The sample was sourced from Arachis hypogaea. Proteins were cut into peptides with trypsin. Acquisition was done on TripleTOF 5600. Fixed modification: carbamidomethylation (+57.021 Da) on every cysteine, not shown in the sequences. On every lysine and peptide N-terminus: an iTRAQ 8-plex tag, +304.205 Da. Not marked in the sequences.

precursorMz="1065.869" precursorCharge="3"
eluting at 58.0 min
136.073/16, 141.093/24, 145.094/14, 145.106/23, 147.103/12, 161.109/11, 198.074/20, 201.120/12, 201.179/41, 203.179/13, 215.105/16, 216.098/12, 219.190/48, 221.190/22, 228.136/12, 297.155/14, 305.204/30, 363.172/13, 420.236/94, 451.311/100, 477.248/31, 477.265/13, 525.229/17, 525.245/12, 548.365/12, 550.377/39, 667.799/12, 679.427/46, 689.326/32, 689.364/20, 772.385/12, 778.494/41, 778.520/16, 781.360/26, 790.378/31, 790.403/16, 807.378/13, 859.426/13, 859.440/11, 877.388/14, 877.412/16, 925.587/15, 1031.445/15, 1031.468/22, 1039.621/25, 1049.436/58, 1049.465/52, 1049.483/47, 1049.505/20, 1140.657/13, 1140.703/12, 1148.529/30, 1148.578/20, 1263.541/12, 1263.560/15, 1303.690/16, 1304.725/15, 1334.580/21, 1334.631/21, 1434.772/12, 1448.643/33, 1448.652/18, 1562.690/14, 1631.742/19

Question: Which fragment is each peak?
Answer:
  451.311 y1
  550.377 y2
  679.427 y3
  778.494 y4
  1039.621 y6
  1140.657 y7
  1434.772 y9
  420.236 b1
  477.265 b2
  790.378 b5
  877.412 b6
  1049.465 b8
  1148.529 b9
  1263.560 b10
  1334.580 b11
  1448.643 b12
  772.385 b5-18
  859.426 b6-18
  1031.468 b8-18
  1631.742 b14-17
  201.120 int(LS)
  216.098 int(TN)
  136.073 Imm-Y

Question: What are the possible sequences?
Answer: N(deam)GPDTSGDVDANLSLMYTNFVEVK, probability 0.99

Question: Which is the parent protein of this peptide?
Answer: Tyrosinase copper-binding domain-containing protein (Ahy_A03g011634, A0A445DRA1), residues 264 to 287; number of other genes with the same peptide: 1.

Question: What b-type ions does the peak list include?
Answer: b1, b2, b5, b6, b8, b9, b10, b11 and b12.

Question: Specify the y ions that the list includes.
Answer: y1, y2, y3, y4, y6, y7 and y9.

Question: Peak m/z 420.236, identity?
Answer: Ion b1 is the peak at m/z 420.236: the first residue (N), charge 1+.